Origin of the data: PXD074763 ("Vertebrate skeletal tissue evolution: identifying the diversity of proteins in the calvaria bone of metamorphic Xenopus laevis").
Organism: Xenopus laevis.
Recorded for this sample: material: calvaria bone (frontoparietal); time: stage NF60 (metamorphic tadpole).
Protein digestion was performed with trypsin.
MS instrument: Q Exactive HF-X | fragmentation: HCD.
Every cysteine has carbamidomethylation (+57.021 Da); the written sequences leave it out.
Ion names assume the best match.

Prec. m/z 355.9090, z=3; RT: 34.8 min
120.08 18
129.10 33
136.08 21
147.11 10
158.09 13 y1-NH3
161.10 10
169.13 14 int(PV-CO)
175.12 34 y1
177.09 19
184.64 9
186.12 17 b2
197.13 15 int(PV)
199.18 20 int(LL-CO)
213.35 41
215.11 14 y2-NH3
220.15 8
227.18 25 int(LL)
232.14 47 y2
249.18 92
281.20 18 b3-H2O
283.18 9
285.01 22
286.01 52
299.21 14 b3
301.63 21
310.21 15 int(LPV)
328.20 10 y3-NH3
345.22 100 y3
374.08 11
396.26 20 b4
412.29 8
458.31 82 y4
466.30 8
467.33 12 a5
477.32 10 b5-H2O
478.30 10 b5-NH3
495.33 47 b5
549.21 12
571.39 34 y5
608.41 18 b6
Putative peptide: GKLPVLLLGR (0.99)
Modified residues: none
Precursor mass error: -1.7 ppm
Share of listed intensity explained: 59%
Bond coverage: 8 of 9
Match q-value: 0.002